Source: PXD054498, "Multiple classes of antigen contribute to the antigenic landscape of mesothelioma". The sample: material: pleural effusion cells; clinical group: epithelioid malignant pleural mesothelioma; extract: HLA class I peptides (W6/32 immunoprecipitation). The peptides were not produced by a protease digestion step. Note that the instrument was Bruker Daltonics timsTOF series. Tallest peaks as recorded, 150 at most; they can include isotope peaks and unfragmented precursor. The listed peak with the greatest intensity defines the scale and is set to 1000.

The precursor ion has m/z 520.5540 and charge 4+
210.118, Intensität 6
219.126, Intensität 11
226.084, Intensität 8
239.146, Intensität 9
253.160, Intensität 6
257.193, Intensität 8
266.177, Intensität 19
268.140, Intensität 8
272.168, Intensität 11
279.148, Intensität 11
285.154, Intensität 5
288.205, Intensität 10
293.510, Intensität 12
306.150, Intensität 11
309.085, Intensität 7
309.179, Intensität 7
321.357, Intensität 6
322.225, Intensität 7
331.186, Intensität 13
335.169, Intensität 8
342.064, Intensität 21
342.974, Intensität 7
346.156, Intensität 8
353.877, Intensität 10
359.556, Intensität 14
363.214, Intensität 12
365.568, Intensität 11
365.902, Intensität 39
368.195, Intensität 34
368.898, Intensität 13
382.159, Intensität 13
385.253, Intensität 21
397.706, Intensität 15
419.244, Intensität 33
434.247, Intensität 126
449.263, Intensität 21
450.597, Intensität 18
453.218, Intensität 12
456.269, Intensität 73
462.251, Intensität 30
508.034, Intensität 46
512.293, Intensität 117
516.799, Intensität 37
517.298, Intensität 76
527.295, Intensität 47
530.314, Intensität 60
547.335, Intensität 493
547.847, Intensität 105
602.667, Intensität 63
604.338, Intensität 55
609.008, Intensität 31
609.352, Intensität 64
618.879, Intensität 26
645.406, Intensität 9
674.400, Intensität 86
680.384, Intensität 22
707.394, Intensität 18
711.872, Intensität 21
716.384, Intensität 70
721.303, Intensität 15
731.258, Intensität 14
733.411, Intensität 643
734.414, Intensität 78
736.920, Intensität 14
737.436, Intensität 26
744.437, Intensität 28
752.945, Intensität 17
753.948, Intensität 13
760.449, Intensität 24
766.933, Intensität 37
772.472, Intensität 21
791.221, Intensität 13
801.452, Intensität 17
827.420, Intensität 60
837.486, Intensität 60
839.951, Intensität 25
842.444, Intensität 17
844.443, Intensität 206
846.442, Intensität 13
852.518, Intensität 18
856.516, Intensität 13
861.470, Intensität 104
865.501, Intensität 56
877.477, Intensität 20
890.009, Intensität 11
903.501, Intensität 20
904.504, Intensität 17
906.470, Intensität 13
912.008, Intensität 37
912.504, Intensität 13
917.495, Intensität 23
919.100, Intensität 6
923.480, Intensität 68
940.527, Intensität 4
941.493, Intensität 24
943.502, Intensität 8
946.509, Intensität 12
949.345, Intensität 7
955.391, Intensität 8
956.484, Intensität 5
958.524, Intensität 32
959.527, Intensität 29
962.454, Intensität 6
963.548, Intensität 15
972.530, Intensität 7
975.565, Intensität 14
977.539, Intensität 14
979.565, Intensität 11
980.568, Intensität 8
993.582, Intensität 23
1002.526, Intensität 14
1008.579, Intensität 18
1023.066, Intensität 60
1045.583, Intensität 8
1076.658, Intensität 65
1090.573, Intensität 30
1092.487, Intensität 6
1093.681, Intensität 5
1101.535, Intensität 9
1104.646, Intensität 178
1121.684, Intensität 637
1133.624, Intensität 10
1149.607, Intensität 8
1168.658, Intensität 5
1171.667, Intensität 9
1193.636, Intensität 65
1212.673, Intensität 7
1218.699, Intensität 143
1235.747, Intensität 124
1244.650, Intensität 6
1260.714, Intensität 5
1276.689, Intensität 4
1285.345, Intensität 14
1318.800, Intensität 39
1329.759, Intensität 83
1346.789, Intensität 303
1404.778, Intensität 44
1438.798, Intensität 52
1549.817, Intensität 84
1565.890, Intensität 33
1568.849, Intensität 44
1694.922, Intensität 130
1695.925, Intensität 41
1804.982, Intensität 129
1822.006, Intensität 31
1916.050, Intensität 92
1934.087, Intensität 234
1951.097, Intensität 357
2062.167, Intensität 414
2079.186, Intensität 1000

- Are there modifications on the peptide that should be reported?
  None to report.

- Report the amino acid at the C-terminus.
  The residue is lysine (K).

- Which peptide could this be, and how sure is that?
  1) KKQKQNRPIPQWIRMK, 0.99

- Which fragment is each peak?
  434.247,y3
547.335,y4
733.411,y5
861.470,y6
958.524,y7
1168.658,y9
1438.798,y11
1694.922,y13
912.008,y14^2+
1951.097,y15
257.193,b2
385.253,b3
456.269,b7^2+
1008.579,b8
1121.684,b9
1346.789,b11
766.933,b12^2+
530.314,y4-NH3
716.384,y5-NH3
844.443,y6-NH3
941.493,y7-NH3
1549.817,y12-NH3
903.501,y14-NH3^2+
1934.087,y15-NH3
737.436,b6-H2O
1104.646,b9-NH3
1329.759,b11-NH3
1916.050,b15-NH3
1093.681,a9
1318.800,a11
2079.186,precursor
368.195,int NRP
527.295,int KQNR
734.414,y5 M+1
912.504,y14^2+ M+1
959.527,y7 M+1
1695.925,y13 M+1

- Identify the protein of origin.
  Putative ribosomal protein eL39-like 5 (RPL39P5, Q59GN2), residues 15 to 30 (shared; other genes: 1).